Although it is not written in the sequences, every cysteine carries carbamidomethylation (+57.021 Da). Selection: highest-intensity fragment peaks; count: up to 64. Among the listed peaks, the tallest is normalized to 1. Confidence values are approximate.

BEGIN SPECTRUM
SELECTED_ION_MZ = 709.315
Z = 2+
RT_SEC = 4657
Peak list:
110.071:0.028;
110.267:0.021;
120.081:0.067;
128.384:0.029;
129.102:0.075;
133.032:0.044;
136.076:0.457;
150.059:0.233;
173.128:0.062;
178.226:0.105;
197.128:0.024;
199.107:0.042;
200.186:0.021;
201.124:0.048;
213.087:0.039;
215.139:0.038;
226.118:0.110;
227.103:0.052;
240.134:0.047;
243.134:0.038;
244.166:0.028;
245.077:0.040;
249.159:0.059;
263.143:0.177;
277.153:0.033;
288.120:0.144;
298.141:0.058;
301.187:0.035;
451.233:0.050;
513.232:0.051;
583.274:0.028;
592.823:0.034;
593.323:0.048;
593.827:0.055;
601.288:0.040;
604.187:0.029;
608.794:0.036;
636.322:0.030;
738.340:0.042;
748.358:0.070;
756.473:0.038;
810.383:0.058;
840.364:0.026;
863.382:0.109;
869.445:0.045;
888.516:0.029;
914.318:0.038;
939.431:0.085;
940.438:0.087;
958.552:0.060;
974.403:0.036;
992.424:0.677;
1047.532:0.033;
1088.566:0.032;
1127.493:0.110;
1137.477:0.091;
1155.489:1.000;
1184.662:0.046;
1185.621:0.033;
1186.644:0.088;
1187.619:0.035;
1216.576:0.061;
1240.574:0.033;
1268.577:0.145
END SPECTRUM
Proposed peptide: KLEDDFDEYIM
Probability correct: 99%
Modified residues: none | Matched intensity: 61% | Bonds covered: 6 of 10 | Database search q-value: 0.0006 | Peptide ends: one end was not made by the enzyme | Stretches of unproven order: K1-D5
Peaks accounted for:
b(9): 1155.489
b(8): 992.424
imm Y: 136.076
y(1): 150.059
y(2): 263.143
b(10): 1268.577
a(9): 1127.493
b(7): 863.382
b(9)-18: 1137.477
b(6): 748.358
imm F: 120.081
int(YI-28): 249.159
b(5): 601.288
int(ED): 245.077
int(LE): 243.134
int(LE-28): 215.139
a(10): 1240.574
int(YI): 277.153
b(5)-18: 583.274

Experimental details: Origin (species): Mus musculus. Recorded for this sample: strain: MIN6; material: small extracellular vesicles from beta cells. The peptides result from digestion with trypsin. Fragment spectra were generated by HCD and measured on Orbitrap Fusion Lumos.